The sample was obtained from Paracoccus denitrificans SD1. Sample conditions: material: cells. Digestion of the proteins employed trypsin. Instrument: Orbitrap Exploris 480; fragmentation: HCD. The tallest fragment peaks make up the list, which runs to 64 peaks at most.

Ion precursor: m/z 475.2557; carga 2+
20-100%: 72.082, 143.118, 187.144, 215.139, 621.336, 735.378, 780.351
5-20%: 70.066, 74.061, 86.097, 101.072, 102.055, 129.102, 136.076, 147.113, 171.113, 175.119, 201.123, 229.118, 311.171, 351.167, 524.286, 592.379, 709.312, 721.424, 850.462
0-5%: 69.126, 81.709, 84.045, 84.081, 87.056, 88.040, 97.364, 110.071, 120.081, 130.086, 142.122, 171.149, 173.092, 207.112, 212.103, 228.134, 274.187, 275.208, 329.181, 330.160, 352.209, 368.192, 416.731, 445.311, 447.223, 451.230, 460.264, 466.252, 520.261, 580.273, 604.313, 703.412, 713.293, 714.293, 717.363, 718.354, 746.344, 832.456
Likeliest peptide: TINPSYVR [90%]
Mods: none | Error: -6.3 ppm | Matched intensity: 60% | Bond coverage: 5 of 7 | Precursor neutral mass: 948.497 Da | Order not shown by the fragments: T1-I2, S5-Y6
Ions assigned:
y1	175.119
y2	274.187
y4	524.286
y5	621.336
y5²⁺	311.171
y6	735.378
y6²⁺	368.192
b2	215.139
b3	329.181
y5-NH3	604.313
y6-H2O	717.363
y6-NH3	718.354
a1	74.061
a2	187.144
prec-H2O²⁺	466.252
int NP	212.103
int IN	228.134
int PSYV	447.223
immonium P	70.066
immonium V	72.082
immonium L/I	86.097
immonium N	87.056
immonium Y	136.076
Probably co-isolated: VEEFGLKK, 2+, precursor 475.27. Ions: y1 147.113, b2 229.118, y2 275.208, y4 445.311, y5 592.379, y6 721.424, y7 850.462